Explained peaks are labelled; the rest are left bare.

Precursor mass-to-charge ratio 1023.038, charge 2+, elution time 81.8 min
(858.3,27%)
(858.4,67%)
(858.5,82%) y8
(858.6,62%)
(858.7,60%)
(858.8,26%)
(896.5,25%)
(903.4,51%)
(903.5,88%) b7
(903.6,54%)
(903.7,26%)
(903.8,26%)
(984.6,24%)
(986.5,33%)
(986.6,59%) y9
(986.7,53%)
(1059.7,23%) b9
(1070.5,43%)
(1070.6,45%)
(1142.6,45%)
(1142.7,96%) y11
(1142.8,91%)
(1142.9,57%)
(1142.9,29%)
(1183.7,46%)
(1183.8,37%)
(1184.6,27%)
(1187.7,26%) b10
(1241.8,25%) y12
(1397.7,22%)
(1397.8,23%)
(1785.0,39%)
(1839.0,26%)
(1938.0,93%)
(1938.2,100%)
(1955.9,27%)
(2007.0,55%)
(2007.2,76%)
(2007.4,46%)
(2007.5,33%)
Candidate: [Carbamidomethyl]-NLDLYQVGVQPDGTVITR
Confidence: 30%
Observed mass: 2044.061 Da

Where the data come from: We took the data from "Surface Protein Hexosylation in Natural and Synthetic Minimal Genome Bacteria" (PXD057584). The study covers Mycoplasmoides genitalium G37 and Mycoplasma mycoides subsp. capri str. GM12. The sample: strain: JCVI-Syn3A; material: membrane-enriched cell fraction; genotype: synthetic minimal genome; medium: SP4 medium with 3 mg/mL maltose; time: stationary phase; extract: trypsin/Lys-C digest, C18 cleanup. Digestion: trypsin. The instrument used was LTQ Orbitrap Velos Pro. Fragments were measured at unit resolution, so match them within 0.5 m/z.